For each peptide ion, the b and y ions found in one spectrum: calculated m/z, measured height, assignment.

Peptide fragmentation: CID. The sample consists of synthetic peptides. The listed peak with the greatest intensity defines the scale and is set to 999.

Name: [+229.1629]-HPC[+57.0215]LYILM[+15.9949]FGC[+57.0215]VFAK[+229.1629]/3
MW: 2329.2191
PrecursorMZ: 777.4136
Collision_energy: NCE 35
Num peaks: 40
312.660 11 b3(2+)
367.229 54 b1
369.202 21 b4(2+)
376.276 419 y1
427.244 32 y5(2+)
447.313 311 y2
450.734 97 b5(2+)
455.755 21 y6(2+)
464.282 32 b2
507.276 183 b6(2+)
529.289 32 y7(2+)
563.818 150 b7(2+)
594.381 795 y3
602.806 107 y8(2+)
624.313 54 b3
637.335 516 b8(2+)
659.348 86 y9(2+)
693.450 226 y4
710.870 226 b9(2+)
715.891 118 y10(2+)
737.397 172 b4
739.380 387 b10(2+)
797.422 32 y11(2+)
819.396 398 b11(2+)
853.480 172 y5
868.930 999 b12(2+)
900.460 64 b5
910.502 301 y6
933.980 32 y13(2+)
942.464 817 b13(2+)
977.983 666 b14(2+)
982.506 32 y14(2+)
1013.544 279 b6
1057.570 140 y7
1126.628 97 b7
1204.606 54 y8
1273.663 43 b8
1317.690 21 y9
1420.732 11 b9
1477.753 11 b10

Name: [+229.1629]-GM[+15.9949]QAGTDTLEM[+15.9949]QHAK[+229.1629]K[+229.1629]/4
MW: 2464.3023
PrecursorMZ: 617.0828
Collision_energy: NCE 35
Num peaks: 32
314.548 50 y4(3+)
367.270 250 y2(2+)
376.276 150 y1
402.789 350 y3(2+)
406.246 250 y6(3+)
434.227 50 b2
449.260 150 y7(3+)
471.318 500 y4(2+)
486.955 200 y8(3+)
520.638 599 y9(3+)
535.348 200 y5(2+)
558.980 100 y10(3+)
562.286 250 b3
592.662 450 y11(3+)
608.865 50 y6(2+)
633.323 300 b4
635.349 100 y13(3+)
673.387 999 y7(2+)
690.344 200 b5
697.352 300 b15(3+)
727.047 50 y15(3+)
729.929 250 y8(2+)
780.453 350 y9(2+)
791.392 150 b6
831.377 100 b13(2+)
837.966 350 y10(2+)
866.895 100 b14(2+)
888.490 150 y11(2+)
906.419 150 b7
917.001 150 y12(2+)
1007.467 150 b8
1120.551 50 b9

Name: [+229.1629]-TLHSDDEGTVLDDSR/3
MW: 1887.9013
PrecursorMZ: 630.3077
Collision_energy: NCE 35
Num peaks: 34
262.151 584 y2
291.184 113 b3(2+)
331.218 38 b1
334.700 94 b4(2+)
377.178 207 y3
392.214 320 b5(2+)
444.302 151 b2
449.727 811 b6(2+)
492.205 358 y4
514.248 923 b7(2+)
542.759 358 b8(2+)
553.752 19 y10(2+)
581.361 320 b3
593.283 584 b9(2+)
605.289 999 y5
611.265 19 y11(2+)
642.817 207 b10(2+)
654.781 38 y12(2+)
668.393 57 b4
699.359 189 b11(2+)
704.357 565 y6
756.873 264 b12(2+)
783.420 57 b5
805.405 716 y7
814.386 999 b13(2+)
857.902 57 b14(2+)
862.427 528 y8
898.447 75 b6
991.469 170 y9
1027.489 38 b7
1084.511 57 b8
1106.496 132 y10
1221.523 57 y11
1308.555 57 y12

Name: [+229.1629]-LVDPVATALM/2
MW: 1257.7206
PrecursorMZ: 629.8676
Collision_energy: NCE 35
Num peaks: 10
263.142 333 y2
334.180 167 y3
435.227 167 y4
442.323 83 b2
506.264 167 y5
557.350 333 b3
753.471 250 b5
824.508 250 b6
925.556 333 b7
996.593 999 b8

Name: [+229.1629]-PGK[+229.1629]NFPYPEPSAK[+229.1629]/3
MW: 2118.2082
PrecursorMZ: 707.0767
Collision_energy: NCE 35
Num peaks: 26
316.202 70 y4(2+)
371.255 10 b3(2+)
376.276 40 y1
428.276 90 b4(2+)
429.250 40 y6(2+)
447.313 40 y2
501.810 260 b5(2+)
534.345 40 y3
550.337 90 b6(2+)
559.308 20 y8(2+)
631.398 999 y4
632.842 410 y9(2+)
680.395 10 b8(2+)
744.916 330 b9(2+)
760.440 20 y5
836.959 10 b11(2+)
855.545 20 b4
857.493 400 y6
872.477 20 b12(2+)
897.004 10 y12(2+)
1002.614 60 b5
1020.556 40 y7
1117.609 100 y8
1262.730 80 b7
1264.677 20 y9
1488.825 10 b9

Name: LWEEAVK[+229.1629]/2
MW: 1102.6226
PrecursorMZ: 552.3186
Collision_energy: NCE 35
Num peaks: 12
300.171 200 b2
376.276 999 y1
402.737 30 y5(2+)
429.213 110 b3
475.344 470 y2
495.777 50 y6(2+)
546.381 320 y3
558.256 20 b4
629.293 310 b5
675.424 200 y4
728.361 579 b6
804.466 360 y5

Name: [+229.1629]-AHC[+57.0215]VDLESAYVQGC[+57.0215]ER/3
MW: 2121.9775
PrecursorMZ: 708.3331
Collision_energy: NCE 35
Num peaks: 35
299.652 46 b3(2+)
301.207 31 b1
304.162 31 y2
349.186 31 b4(2+)
374.674 15 y6(2+)
406.700 261 b5(2+)
438.266 46 b2
456.206 46 y7(2+)
463.242 184 b6(2+)
464.192 108 y3
521.214 661 y4
527.763 430 b7(2+)
535.240 31 y9(2+)
571.279 353 b8(2+)
598.297 876 b3
599.761 31 y10(2+)
606.798 292 b9(2+)
649.272 584 y5
656.304 46 y11(2+)
688.329 999 b10(2+)
697.365 92 b4
737.864 522 b11(2+)
748.341 461 y6
801.893 799 b12(2+)
812.392 61 b5
830.404 184 b13(2+)
910.419 77 b14(2+)
911.404 584 y7
925.476 46 b6
974.940 61 b15(2+)
982.441 154 y8
1054.519 61 b7
1069.473 184 y9
1198.516 46 y10
1212.588 46 b9

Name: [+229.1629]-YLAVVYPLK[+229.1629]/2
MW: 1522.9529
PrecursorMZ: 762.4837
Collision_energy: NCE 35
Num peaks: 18
375.242 10 y4(2+)
376.276 390 y1
393.234 220 b1
474.310 10 y6(2+)
489.360 70 y2
506.318 370 b2
577.355 589 b3
586.413 999 y3
676.423 859 b4
749.476 749 y4
775.492 649 b5
848.544 559 y5
938.555 509 b6
947.613 320 y6
1018.650 300 y7
1035.608 20 b7
1131.734 250 y8
1148.692 130 b8

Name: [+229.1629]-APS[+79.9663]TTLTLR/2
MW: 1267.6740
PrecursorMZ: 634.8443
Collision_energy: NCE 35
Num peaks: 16
288.203 60 y2
301.207 869 b1
302.195 110 y5(2+)
389.251 310 y3
398.260 30 b2
484.744 40 y8(2+)
502.335 300 y4
565.258 120 b3
603.382 999 y5
666.306 30 b4
704.430 759 y6
767.354 70 b5
871.428 569 y7
880.438 100 b6
968.481 470 y8
1094.570 70 b8

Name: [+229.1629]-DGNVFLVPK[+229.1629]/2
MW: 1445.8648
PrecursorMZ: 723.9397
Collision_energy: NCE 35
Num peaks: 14
345.197 60 b1
376.276 130 y1
402.219 20 b2
473.328 999 y2
516.262 160 b3
572.397 140 y3
615.330 200 b4
685.481 80 y4
762.398 240 b5
832.549 160 y5
875.482 450 b6
931.618 30 y6
974.551 649 b7
1102.682 40 y8

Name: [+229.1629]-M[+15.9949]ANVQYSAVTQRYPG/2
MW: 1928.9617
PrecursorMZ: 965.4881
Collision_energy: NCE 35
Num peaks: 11
721.363 666 y6
797.914 333 b12(2+)
820.431 333 y7
879.446 999 b13(2+)
891.468 333 y8
927.972 666 b14(2+)
978.500 333 y9
1141.564 666 y10
1209.614 333 b9
1269.622 666 y11
1553.771 333 y14

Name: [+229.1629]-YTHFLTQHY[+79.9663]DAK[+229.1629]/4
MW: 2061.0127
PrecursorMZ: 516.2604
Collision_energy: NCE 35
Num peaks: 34
316.174 649 b3(2+)
376.276 370 y1
389.708 589 b4(2+)
391.183 50 y7(3+)
393.234 60 b1
403.188 20 y4(2+)
419.891 250 b8(3+)
428.878 30 y8(3+)
446.250 230 b5(2+)
447.313 470 y2
471.718 529 y5(2+)
477.901 170 y9(3+)
494.281 320 b2
496.774 320 b6(2+)
500.901 519 b9(3+)
523.587 20 y10(3+)
535.747 20 y6(2+)
539.243 709 b10(3+)
557.269 40 y11(3+)
560.803 210 b7(2+)
562.340 440 y3
562.922 260 b11(3+)
586.271 879 y7(2+)
629.333 220 b8(2+)
631.340 619 b3
642.813 769 y8(2+)
716.347 999 y9(2+)
750.847 10 b9(2+)
778.409 40 b4
805.369 210 y4
808.361 70 b10(2+)
891.493 10 b5
942.428 40 y5
1120.599 10 b7

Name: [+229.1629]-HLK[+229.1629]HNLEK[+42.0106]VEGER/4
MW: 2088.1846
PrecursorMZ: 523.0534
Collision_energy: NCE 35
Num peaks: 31
175.119 30 y1
295.151 10 y5(2+)
325.548 40 b4(3+)
361.183 150 y3
363.562 649 b5(3+)
367.229 20 b1
380.203 40 y6(2+)
401.257 470 b6(3+)
418.214 10 y10(3+)
419.289 190 b3(2+)
444.725 529 y7(2+)
480.313 30 b2
487.819 200 b4(2+)
490.226 330 y4
501.267 999 y8(2+)
533.996 160 b9(3+)
544.840 170 b5(2+)
558.288 20 y9(2+)
574.995 10 y12(3+)
577.010 190 b10(3+)
589.294 330 y5
596.017 50 b11(3+)
601.382 160 b6(2+)
626.818 20 y10(2+)
639.032 120 b12(3+)
665.903 330 b7(2+)
750.956 180 b8(2+)
759.400 220 y6
800.490 40 b9(2+)
888.442 170 y7
1001.526 30 y8